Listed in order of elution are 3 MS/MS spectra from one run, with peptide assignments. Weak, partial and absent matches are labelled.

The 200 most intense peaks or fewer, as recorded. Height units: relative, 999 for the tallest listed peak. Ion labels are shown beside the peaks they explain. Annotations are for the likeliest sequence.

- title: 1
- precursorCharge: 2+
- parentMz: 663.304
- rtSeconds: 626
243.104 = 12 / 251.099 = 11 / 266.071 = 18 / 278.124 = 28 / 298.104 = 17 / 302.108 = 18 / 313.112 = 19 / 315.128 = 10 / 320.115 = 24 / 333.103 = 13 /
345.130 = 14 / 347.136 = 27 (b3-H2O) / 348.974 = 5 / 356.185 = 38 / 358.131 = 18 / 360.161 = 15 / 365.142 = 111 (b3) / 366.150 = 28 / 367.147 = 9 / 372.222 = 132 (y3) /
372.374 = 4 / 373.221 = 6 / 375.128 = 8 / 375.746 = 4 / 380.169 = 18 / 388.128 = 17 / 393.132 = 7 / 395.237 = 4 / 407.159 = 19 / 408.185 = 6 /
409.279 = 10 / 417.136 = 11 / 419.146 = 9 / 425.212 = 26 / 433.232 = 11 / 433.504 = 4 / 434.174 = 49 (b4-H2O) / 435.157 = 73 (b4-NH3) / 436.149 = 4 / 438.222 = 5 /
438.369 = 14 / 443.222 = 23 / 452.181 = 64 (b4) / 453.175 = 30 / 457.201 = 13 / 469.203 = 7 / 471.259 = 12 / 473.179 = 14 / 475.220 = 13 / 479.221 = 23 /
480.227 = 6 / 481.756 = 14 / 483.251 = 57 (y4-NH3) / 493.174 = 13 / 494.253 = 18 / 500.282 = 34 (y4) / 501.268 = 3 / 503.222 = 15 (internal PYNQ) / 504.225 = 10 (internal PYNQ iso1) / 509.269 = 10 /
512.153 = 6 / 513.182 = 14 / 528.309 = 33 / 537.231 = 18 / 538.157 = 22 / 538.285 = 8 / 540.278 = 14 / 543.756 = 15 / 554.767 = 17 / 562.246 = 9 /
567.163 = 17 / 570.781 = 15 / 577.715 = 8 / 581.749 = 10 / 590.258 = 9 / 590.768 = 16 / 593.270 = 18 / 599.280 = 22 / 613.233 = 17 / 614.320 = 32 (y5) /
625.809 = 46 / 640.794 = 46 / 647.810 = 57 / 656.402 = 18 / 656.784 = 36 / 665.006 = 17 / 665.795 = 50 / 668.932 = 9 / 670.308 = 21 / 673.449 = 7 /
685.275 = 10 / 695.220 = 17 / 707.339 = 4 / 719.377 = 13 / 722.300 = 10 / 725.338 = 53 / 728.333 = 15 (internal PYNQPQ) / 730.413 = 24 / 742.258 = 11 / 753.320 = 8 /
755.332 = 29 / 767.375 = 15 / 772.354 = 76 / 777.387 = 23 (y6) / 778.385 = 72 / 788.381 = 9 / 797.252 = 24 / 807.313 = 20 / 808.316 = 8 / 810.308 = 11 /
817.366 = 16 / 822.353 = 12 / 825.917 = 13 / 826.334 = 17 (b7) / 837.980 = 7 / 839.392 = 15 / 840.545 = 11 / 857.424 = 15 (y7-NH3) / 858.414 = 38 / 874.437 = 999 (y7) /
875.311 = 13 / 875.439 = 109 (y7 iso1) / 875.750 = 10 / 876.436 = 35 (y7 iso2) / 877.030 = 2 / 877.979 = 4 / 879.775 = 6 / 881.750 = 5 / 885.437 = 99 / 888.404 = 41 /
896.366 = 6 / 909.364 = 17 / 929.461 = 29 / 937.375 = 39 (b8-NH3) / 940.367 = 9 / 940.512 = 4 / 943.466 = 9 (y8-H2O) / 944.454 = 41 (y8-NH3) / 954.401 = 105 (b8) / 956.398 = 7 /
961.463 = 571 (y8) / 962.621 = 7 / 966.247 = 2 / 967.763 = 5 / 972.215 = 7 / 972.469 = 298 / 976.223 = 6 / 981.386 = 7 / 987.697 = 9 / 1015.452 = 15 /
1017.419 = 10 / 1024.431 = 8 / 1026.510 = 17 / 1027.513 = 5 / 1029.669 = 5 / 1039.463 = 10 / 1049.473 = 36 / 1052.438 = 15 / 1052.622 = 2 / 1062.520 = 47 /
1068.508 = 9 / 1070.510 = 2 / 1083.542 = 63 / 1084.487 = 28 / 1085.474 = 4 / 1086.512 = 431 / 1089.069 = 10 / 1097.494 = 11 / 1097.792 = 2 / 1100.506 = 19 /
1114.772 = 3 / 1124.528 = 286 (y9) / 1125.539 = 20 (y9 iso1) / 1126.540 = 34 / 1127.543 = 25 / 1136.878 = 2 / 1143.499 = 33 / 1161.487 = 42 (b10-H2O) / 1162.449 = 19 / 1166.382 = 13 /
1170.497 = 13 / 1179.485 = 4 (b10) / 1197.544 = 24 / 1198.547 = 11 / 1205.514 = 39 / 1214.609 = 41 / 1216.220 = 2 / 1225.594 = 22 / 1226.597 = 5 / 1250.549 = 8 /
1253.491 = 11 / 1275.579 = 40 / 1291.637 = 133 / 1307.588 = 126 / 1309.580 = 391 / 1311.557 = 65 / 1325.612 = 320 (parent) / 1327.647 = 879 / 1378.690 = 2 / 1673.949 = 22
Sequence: SNYSPYNQPQK 0.99
PTMs: none | Matched intensity: 39% | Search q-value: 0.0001 | Protein: UDP-galactopyranose mutase (PDIGIT_LOCUS7641, A0A9W4XN45) | Measured neutral mass: 1324.593 Da

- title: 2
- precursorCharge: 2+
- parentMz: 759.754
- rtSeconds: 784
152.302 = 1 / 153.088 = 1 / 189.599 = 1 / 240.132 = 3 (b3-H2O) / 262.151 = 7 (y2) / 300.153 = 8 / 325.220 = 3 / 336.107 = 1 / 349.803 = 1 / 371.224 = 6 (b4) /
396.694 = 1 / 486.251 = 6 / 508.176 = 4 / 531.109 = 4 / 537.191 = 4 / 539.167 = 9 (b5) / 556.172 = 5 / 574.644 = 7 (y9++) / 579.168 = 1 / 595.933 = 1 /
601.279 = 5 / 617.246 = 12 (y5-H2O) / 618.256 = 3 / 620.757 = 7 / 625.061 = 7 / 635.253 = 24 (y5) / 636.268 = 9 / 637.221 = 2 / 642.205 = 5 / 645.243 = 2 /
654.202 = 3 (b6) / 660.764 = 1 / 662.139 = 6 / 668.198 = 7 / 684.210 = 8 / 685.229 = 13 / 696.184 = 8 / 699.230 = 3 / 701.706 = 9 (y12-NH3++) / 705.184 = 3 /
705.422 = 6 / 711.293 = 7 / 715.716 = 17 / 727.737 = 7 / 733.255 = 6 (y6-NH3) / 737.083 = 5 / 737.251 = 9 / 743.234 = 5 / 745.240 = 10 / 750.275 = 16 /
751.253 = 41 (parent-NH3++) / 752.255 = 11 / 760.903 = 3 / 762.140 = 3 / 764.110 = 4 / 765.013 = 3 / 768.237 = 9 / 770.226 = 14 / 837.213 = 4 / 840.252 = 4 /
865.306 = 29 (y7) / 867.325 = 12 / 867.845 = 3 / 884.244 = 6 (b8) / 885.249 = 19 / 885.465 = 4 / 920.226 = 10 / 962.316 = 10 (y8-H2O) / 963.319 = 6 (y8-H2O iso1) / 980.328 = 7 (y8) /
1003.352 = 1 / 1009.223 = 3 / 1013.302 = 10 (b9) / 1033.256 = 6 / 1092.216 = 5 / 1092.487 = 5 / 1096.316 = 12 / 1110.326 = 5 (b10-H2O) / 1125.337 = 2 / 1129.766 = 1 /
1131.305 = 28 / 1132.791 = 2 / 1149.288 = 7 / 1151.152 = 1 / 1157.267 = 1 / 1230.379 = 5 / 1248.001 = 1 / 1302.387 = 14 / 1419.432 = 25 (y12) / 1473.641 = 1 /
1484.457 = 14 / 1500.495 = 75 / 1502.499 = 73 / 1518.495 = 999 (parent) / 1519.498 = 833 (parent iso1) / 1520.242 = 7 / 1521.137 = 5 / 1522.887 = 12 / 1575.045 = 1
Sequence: VSALDDDDEDESR, carrying an iron(III) ion in place of three protons (+52.911 Da) at an undetermined site 0.40
Measured neutral mass: 1517.493 Da

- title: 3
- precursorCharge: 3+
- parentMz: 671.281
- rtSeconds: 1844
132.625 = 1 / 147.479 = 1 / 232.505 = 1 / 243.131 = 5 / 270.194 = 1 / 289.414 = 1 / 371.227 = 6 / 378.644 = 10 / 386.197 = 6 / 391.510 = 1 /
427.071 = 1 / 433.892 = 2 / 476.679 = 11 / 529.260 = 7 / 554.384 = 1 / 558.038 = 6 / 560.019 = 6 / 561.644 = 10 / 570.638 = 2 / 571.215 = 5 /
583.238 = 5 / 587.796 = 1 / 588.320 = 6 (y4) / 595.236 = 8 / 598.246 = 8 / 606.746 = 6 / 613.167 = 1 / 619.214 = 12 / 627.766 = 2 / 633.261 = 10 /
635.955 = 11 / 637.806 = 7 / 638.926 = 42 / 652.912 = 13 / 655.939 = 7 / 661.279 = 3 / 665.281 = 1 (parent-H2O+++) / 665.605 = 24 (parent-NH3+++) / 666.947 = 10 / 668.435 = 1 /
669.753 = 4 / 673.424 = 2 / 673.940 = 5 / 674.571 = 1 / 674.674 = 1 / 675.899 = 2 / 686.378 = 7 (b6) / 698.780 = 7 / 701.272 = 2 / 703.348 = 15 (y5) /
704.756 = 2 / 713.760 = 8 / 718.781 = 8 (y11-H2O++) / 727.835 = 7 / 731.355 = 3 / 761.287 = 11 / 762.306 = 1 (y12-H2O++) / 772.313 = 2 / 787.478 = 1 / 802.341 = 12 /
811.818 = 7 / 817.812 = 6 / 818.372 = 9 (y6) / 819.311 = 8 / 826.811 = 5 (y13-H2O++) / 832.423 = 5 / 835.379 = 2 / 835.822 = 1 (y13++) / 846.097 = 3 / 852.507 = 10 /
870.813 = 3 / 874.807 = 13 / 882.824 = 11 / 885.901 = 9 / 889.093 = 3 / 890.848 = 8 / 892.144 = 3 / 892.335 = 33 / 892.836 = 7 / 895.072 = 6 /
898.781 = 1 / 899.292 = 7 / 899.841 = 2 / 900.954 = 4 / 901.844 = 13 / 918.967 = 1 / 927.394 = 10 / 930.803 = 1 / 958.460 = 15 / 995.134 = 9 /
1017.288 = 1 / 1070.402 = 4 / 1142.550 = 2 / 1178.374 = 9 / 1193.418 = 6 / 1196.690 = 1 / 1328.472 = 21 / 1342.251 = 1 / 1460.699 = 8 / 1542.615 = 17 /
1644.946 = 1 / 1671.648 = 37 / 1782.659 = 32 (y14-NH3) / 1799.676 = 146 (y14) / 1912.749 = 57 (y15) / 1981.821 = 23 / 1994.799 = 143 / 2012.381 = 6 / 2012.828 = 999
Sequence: VIEESKPDGWDDWLNR + an iron(III) ion in place of three protons (+52.911 Da) (site open) 0.40
Measured neutral mass: 2010.821 Da

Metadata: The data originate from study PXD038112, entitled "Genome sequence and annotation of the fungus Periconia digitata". Derived from Periconia digitata. Cleavage enzyme: trypsin. Measurements were performed with timsTOF Pro as the instrument.